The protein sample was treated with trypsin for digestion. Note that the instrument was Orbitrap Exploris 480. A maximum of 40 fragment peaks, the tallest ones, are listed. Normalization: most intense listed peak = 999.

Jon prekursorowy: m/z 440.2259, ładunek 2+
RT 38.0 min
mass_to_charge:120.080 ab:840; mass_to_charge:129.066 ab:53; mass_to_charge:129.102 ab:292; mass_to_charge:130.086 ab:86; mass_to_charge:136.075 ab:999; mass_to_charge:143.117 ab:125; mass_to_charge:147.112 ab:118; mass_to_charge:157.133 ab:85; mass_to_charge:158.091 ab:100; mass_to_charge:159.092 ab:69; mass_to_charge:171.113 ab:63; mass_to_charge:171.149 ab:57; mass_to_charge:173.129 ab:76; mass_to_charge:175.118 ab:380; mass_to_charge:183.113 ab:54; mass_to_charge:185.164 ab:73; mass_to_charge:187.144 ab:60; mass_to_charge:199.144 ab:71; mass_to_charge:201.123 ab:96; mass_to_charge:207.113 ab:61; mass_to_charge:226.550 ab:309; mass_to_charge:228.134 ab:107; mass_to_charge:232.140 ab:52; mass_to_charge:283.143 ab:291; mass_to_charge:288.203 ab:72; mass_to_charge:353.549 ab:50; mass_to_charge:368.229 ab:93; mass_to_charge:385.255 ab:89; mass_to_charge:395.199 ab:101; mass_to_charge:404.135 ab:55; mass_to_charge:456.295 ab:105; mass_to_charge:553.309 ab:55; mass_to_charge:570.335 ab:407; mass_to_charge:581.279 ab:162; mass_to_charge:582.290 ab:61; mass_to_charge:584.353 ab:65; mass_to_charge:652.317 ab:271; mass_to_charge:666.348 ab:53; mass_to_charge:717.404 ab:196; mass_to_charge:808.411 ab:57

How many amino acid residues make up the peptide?
8 residues long.

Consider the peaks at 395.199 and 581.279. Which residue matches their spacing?
With a residue mass of 186.079, tryptophan (W) matches the gap of 186.080.

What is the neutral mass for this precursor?
M = (m/z − 1.00728) × 2 = 878.437 Da.

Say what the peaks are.
y1 175.118, y2 232.140, y3 395.199, y4 581.279, y5 652.317, y7 808.411, b2 129.066, b3 228.134, y1-NH3 158.091, Imm-Y 136.075, Imm-W 159.092

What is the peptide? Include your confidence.
AGVAWYGR 99%

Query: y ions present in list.
y1, y2, y3, y4, y5 and y7.